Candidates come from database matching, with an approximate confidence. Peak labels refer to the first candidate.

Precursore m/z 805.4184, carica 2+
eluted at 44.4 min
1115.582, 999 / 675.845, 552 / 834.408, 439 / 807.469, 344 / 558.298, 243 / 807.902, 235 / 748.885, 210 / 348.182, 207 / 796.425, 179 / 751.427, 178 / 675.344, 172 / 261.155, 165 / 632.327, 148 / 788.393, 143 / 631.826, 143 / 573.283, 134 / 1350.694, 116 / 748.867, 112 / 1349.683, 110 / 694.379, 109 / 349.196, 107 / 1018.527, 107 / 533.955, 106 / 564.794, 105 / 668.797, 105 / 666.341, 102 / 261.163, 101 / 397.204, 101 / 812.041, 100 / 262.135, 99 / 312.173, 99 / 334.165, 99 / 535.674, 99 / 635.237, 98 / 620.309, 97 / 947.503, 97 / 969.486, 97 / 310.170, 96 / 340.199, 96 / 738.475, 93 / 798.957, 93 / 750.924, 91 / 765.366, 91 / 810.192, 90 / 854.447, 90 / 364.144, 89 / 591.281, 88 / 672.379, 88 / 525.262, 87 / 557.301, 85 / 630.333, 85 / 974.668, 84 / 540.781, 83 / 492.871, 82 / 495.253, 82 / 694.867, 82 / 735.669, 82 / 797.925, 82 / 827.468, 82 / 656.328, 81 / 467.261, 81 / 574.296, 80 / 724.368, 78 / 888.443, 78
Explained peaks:
mz,ion
262.135,y2
591.281,y5
834.408,y7
947.503,y8
1018.527,y9
1115.582,y10
558.298,y10++
631.826,y11++
1349.683,y12
675.344,y12++
748.885,y13++
261.163,b2
348.182,b3
495.253,b4
573.283,y5-H2O
574.296,b5-H2O
666.341,b12-NH3++
467.261,a4
796.425,p-H2O++
397.204,PAID internal
632.327,y11++ isotope
1350.694,y12 isotope
Ranking:
* IFSFPAIDKETVDK (very high, 99%)
Formula: C75H116N16O23 | Error: -11.0 ppm | Bonds covered: 9 of 13 | Measured neutral mass: 1608.822 Da | Residues the ladder does not order: D8-K9, E10-V12, D13-K14

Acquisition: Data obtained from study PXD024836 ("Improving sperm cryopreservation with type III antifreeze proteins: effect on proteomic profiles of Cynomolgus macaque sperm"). Recorded for this sample: organism: Macaca fascicularis; material: sperm. Cleavage enzyme: trypsin. Spectra were acquired on timsTOF Pro.